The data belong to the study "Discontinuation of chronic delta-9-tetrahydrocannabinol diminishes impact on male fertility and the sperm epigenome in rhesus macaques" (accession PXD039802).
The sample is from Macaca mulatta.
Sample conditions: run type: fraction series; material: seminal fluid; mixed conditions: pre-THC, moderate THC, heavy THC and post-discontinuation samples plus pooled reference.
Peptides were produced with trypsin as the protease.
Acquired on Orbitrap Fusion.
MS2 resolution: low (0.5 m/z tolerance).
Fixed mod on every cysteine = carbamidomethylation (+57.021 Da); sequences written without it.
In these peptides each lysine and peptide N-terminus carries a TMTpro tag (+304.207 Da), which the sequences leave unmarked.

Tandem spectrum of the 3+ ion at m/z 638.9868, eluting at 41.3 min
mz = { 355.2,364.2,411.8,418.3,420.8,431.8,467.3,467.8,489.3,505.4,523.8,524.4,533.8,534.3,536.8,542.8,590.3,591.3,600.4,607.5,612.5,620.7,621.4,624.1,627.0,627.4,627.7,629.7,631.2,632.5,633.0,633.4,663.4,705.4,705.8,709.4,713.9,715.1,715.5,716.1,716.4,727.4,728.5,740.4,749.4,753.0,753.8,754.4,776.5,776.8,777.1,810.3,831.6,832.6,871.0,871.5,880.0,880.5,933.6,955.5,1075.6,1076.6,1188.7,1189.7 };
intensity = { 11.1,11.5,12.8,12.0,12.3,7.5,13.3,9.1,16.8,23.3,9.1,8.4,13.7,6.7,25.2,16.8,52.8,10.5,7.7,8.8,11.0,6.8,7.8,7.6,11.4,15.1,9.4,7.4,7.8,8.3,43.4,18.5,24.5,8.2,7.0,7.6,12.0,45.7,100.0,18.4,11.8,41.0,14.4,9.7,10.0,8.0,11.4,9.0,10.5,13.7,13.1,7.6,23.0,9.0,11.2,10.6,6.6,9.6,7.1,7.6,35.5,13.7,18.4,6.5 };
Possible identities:
  LSPNDEDIHTANER | high, 99%
Molecular formula: C73[13C]7H128N22[15N]2O30
Precursor mass error: -0.9 ppm
Bonds covered: 9 of 13
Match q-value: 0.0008
Measured neutral mass: 1913.939 Da
Explained peaks:
y5+	590.3
p-H2O+++	633.0
y6+	727.4
b7+	1075.6
b9++	663.4
b2+	505.4
b5+	831.6
b8+	1188.7
y4+	489.3
y9++	542.8
y6+ isotope	728.5
b7+ isotope	1076.6
y7++	420.8
b10++	713.9
y3+ or b1+	418.3
b13++	871.0
y5+ isotope	591.3
b11++ or y13++	749.4
b11-H2O++ or y13-H2O++	740.4
b5+ isotope	832.6
y10++	600.4
y6-H2O+	709.4
y8+	955.5
y12++	705.8
b8+ isotope	1189.7